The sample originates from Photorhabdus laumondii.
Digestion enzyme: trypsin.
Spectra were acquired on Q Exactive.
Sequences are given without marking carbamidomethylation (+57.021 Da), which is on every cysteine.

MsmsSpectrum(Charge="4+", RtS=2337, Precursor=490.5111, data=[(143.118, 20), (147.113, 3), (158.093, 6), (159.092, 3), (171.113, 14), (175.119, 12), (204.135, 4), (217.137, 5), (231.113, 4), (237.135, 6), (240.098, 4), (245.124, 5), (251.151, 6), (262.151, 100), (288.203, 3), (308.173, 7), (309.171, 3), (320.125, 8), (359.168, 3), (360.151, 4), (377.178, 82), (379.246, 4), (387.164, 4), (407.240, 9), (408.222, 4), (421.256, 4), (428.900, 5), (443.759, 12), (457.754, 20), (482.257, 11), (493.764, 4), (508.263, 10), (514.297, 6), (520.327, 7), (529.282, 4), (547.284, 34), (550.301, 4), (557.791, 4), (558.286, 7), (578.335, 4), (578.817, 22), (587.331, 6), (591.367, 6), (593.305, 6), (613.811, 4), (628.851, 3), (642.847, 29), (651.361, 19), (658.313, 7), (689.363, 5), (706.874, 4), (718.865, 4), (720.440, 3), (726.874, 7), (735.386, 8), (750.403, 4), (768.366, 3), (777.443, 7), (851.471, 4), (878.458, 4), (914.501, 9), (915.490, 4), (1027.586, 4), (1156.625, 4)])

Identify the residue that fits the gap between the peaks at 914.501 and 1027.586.
Peak-to-peak difference 113.085; matches leucine or isoleucine (L/I), residue mass 113.084.

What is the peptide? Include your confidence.
1. VAVHLAWHIEQQGIDSR (0.99)

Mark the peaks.
a2+ = 143.118, y1-NH3+ = 158.093, Imm-W = 159.092, b2+ = 171.113, y1+ = 175.119, internal VH = 237.135, y2-NH3+ = 245.124, internal HL = 251.151, y2+ = 262.151, internal AVH = 308.173, internal AVH isotope = 309.171, y3-H2O+ = 359.168, y3-NH3+ = 360.151, y3+ = 377.178, a4+ = 379.246, b4+ = 407.240, internal AVHL = 421.256, b11+++ = 428.900, b8++ = 457.754, internal HLAW = 508.263, b9++ = 514.297, b5+ = 520.327, y5+ = 547.284, b10++ = 578.817, b6+ = 591.367, b11++ = 642.847, y6-NH3+ = 658.313, b12++ = 706.874, b13-NH3++ = 726.874, b13++ = 735.386, b7+ = 777.443, b8+ = 914.501, b8+ isotope = 915.490, b9+ = 1027.586, b10+ = 1156.625

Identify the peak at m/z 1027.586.
The ion b9+ accounts for m/z 1027.586: the first 9 residues (VAVHLAWHI), charge 1+.

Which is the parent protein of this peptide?
Glutamate--tRNA ligase (gltX, Q7N6Y2), residues 320 to 336.

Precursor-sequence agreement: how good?
With a calculated m/z of 490.5103, the error comes to +1.6 ppm.

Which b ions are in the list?
b2, b4, b5, b6, b7, b8, b9, b10, b11, b12 and b13.